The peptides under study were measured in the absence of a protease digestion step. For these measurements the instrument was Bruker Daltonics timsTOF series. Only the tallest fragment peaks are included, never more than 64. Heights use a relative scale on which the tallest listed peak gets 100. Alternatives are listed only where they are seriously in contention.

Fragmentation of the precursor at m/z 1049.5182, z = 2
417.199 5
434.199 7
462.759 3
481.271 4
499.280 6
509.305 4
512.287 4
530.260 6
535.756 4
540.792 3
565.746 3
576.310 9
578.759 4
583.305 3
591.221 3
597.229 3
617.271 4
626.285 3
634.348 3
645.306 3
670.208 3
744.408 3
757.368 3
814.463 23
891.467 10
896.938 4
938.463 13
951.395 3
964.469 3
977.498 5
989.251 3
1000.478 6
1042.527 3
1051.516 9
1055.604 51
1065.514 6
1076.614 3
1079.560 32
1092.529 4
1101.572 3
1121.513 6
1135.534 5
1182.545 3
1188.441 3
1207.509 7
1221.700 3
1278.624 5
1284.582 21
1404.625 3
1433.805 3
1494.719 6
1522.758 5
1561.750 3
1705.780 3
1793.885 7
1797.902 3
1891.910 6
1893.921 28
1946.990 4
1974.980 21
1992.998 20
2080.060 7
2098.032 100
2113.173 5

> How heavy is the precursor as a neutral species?
It is 2097.022 Da, since (m/z − 1.00728) × 2 gives that value.

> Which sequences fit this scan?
{"VAYKNPAFDDYPLGLQTVS": 0.99}

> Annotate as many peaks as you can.
2098.032 precursor
1893.921 b17
814.463 y8
1974.980 b18-H2O
1284.582 b11
1992.998 b18
938.463 b17-H2O++
891.467 b8
576.310 b5
1494.719 b13
1121.513 b10
417.199 y4-NH3
509.305 int PLGLQ
896.938 b16++
964.469 y17++
744.408 b7

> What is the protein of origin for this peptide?
Leucine-rich repeat neuronal protein 4 (LRRN4, Q8WUT4), residues 722 to 740.

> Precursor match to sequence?
Calc. m/z 1049.5282, error -9.5 ppm.

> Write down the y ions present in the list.
y8 and y17.

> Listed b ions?
b5, b7, b8, b10, b11, b13, b16, b17 and b18.